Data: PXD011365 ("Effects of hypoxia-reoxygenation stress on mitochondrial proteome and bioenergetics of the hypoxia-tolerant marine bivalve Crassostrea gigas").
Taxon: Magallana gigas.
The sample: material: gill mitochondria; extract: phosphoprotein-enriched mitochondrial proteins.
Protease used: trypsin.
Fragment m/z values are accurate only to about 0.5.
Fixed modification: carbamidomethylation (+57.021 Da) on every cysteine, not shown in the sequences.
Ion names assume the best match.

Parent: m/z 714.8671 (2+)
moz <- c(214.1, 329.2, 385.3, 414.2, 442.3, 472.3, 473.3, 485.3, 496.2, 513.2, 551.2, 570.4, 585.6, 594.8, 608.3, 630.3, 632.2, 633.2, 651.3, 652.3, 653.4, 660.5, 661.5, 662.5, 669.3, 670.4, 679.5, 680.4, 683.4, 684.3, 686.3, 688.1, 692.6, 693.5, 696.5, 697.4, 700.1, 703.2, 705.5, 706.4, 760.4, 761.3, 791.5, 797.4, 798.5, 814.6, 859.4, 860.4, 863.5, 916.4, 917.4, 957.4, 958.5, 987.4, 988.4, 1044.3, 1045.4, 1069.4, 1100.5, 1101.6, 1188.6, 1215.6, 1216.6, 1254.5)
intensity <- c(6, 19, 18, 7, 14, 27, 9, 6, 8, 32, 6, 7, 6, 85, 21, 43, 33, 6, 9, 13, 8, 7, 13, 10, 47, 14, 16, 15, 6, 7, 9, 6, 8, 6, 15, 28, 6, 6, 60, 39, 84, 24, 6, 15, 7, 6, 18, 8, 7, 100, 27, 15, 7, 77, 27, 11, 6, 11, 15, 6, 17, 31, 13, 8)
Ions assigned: 385.3 (y3+), 472.3 (y4+), 632.2 (y5+), 760.4 (y6+), 859.4 (y7+), 916.4 (y8+), 987.4 (y9+), 1100.5 (y10+), 1215.6 (y11+), 608.3 (y11++), 214.1 (b2+), 329.2 (b3+), 442.3 (b4+), 513.2 (b5+), 570.4 (b6+), 669.3 (b7+), 797.4 (b8+), 957.4 (b9+), 1044.3 (b10+), 1254.5 (b12+), 496.2 (b5-NH3+), 651.3 (b7-H2O+), 652.3 (b7-NH3+), 414.2 (a4+), 705.5 (prec-H2O++), 473.3 (y4+ M+1), 633.2 (y5+ M+1), 670.4 (b7+ M+1), 761.3 (y6+ M+1), 798.5 (b8+ M+1), 860.4 (y7+ M+1), 917.4 (y8+ M+1), 958.5 (b9+ M+1), 988.4 (y9+ M+1), 1045.4 (b10+ M+1), 1101.6 (y10+ M+1), 1216.6 (y11+ M+1)
Candidate: NVDIAGVQCSPIR
Est. probability: 99%
Not ruled out: none
Modified residues: only the fixed ones | Formula: C59H101N19O20S | Calculated monoisotopic mass: 1427.7191 Da | Error: +0.4 ppm | Matched intensity: 68% | Cleavages seen: 10 of 12 | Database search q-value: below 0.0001 | Precursor neutral mass: 1427.720 Da